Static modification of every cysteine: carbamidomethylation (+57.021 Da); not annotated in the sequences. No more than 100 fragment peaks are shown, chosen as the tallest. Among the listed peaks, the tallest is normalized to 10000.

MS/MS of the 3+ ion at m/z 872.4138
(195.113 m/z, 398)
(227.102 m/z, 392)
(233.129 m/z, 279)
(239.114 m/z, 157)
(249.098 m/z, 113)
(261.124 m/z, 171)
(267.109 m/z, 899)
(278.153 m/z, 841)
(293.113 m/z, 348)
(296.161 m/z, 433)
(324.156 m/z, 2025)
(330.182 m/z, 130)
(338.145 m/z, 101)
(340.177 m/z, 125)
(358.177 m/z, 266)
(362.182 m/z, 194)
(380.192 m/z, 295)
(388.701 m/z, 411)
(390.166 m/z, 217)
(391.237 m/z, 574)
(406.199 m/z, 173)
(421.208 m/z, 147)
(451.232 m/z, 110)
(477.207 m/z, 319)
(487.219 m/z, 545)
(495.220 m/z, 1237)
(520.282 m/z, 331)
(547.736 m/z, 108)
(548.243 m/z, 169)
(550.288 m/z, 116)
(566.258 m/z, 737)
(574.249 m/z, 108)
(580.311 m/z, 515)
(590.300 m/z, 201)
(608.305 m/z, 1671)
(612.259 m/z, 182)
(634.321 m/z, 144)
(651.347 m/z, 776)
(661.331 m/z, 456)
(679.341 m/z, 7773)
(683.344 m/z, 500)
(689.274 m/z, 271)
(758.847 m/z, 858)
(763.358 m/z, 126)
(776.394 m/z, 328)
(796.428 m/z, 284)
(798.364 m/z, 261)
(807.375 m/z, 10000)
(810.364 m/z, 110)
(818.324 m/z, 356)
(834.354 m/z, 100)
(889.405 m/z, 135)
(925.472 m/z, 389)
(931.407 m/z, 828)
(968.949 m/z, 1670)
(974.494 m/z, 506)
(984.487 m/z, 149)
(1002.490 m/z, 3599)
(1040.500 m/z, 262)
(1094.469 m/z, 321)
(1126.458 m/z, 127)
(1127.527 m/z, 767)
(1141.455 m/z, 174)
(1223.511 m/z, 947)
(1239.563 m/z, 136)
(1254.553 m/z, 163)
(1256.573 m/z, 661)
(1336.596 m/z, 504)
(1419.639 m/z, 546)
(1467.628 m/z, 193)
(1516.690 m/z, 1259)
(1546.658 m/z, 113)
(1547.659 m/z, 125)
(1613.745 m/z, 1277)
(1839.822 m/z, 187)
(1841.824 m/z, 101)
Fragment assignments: y13++ at 807.375; b6 at 679.341; b9 at 1002.490; int. PPE at 324.156; b5 at 608.305; y16++ at 968.949; y13 at 1613.745; y12 at 1516.690; b4 at 495.220; b2 at 267.109; y12++ at 758.847; y2 at 278.153; a6 at 651.347; y9 at 1127.527; y10 at 1256.573; y3 at 391.237; y11 at 1419.639; int. EPPY at 487.219; a5 at 580.311; a9 at 974.494; y5 at 683.344; b6-H2O at 661.331; b7++ at 388.701; int. PP at 195.113; int. PE at 227.102; y7 at 925.472; int. YE at 293.113; y4 at 520.282; b7 at 776.394; b4-H2O at 477.207; b3 at 380.192; y6 at 796.428; int. PPYESD at 689.274; int. PPY at 358.177; y8 at 1040.500; y13-H2O++ at 798.364; int. PYE at 390.166; b5-H2O at 590.300; b3-H2O at 362.182; y15 at 1839.822; int. EIY at 406.199; y2-NH3 at 261.124; a2 at 239.114; b9-H2O at 984.487; int. PPEP at 421.208; b6++ at 340.177; b2-H2O at 249.098; int. PPYES at 574.249
Possible sequences:
  HELDIAPPEPPYESDEIYELMK | very strong
Mods: none
Molecular formula: C118H175N25O40S
Theoretical neutral mass: 2614.2149 Da
Precursor error: +1.8 ppm
Bond coverage: 18 of 21
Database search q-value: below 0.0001
Protein: Cupin domain-containing protein (GPY51_01420, A0A6L9JIW4)
Residues: 277-298
Protein's organism: Photorhabdus laumondii
Precursor neutral mass: 2614.220 Da
Residues the ladder does not order: H1-E2, P8-E9, M21-K22

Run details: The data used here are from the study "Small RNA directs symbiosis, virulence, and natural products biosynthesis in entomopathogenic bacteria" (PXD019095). Organism(s): Photorhabdus laumondii. Digestion enzyme: trypsin. Spectra were acquired on Q Exactive.